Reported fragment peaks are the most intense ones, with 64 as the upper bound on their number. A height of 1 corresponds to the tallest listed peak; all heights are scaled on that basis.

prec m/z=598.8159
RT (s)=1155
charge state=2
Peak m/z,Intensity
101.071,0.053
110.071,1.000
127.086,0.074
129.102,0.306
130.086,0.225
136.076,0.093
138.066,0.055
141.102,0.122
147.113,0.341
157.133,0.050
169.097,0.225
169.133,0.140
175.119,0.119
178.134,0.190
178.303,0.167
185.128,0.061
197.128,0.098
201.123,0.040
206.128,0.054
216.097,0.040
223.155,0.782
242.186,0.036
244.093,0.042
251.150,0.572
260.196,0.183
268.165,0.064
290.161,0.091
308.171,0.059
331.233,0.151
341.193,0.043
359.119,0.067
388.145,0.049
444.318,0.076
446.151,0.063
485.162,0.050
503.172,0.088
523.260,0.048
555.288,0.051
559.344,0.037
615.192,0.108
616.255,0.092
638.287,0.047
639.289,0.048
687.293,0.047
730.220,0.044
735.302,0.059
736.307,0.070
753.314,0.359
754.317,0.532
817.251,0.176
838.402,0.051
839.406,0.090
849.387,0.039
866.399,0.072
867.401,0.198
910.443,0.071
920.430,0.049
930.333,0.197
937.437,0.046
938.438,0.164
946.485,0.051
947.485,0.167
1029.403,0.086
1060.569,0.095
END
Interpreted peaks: imm. Q 101.071, imm. H 110.071, y1-H2O 129.102, y1-NH3 130.086, y1 147.113, internal-IA-CO 157.133, internal-IA 185.128, internal-SQ 216.097, a2 223.155, y2-H2O 242.186, internal-QD 244.093, b2 251.150, y2 260.196, b3-H2O 290.161, b3 308.171, y3 331.233, internal-QDD 359.119, internal-GSQD 388.145, y4 444.318, internal-SQDD 446.151, b5 523.260, y5 559.344, b6 638.287, b7-H2O 735.302, b7 753.314, a8 838.402, b8 866.399, b9 937.437, y9 946.485
Plausible peptides:
1. HLGSQDDIALK, confident
PTMs: none
Molecular formula: C51H85N15O18
Monoisotopic mass: 1195.6197 Da
Precursor error: -2.0 ppm
Bonds covered: 8 of 10
Protein match: V-type proton ATPase subunit G (O3P69_006955, A0AAW0V4V7)
Position in protein: 62-72

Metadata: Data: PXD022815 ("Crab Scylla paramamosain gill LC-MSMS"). The biological material was derived from Scylla paramamosain. Enzymatic digestion was performed using trypsin. Fragment spectra were generated by HCD and measured on Orbitrap Fusion Lumos.